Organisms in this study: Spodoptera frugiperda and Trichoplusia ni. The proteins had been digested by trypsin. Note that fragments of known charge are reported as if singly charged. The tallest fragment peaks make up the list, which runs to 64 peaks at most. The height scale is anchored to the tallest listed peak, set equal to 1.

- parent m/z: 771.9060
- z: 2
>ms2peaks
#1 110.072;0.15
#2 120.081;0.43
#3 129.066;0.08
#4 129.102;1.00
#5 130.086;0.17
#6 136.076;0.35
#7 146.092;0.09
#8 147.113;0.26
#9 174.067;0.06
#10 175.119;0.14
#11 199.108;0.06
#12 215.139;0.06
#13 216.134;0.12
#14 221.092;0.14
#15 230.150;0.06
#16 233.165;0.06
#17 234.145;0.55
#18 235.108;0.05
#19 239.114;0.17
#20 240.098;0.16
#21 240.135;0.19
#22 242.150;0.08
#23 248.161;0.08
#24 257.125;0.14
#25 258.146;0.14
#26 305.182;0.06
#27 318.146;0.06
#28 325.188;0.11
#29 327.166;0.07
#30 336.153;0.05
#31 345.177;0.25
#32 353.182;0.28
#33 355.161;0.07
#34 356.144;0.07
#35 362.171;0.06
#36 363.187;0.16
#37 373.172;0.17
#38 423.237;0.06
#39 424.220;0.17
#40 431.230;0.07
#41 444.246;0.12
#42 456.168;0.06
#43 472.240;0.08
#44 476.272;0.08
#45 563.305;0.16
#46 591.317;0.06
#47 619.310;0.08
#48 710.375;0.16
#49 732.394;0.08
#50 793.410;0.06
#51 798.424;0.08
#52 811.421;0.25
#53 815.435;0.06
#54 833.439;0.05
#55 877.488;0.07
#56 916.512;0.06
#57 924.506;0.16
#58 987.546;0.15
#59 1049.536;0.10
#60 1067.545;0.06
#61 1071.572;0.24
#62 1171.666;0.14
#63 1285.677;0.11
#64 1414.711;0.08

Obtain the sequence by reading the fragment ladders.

Neutral precursor mass: 1541.797 Da, from m/z 771.9060 at charge 2+.

y ladder, starting at 19.018 for water plus a proton, read from the C-terminus:
y1 147.113: +128.095 = K
y2 234.145: +87.032 = S
y3 363.187: +129.042 = E
y4 476.272: +113.085 = L/I
y5 563.305: +87.033 = S
y6 710.375: +147.070 = F
y7 811.421: +101.046 = T
y8 924.506: +113.085 = L/I
y9 1071.572: +147.066 = F
y11 1285.677: +214.105 = a gap consistent with D + V
y12 1414.711: +129.034 = E
Delta mass, final y ion to intact peptide (MH+): 128.09 = K

b ions in order from the N-terminus, measured from a proton (1.007):
b2 258.146: +257.139 = a gap consistent with E + K, or R + T
b3 373.172: +115.026 = D
b4 472.240: +99.068 = V
b5 619.310: +147.070 = F
b6 732.394: +113.084 = L/I
b7 833.439: +101.045 = T
b9 1067.545: +234.106 = a gap consistent with A + Y, or F + S, or H + P

The matched sequence, KEDVFLTFSIESK, has a theoretical mass of 1541.798 Da. The masses do not tell L from I, so that choice is not read from the ladders.

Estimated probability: 0.99
Annotated peaks:
147.113 → y1
234.145 → y2
363.187 → y3
476.272 → y4
563.305 → y5
710.375 → y6
811.421 → y7
924.506 → y8
1071.572 → y9
1285.677 → y11
1414.711 → y12
258.146 → b2
373.172 → b3
472.240 → b4
619.310 → b5
732.394 → b6
833.439 → b7
1067.545 → b9
129.102 → y1-H2O
130.086 → y1-NH3
216.134 → y2-H2O
793.410 → y7-H2O
240.135 → b2-H2O
355.161 → b3-H2O
356.144 → b3-NH3
815.435 → b7-H2O
1049.536 → b9-H2O
230.150 → a2
345.177 → a3
444.246 → a4
591.317 → a5
215.139 → int(LT)
235.108 → int(FS)
318.146 → int(TFS-H2O)
336.153 → int(TFS)
362.171 → int(DVF)
120.081 → imm. F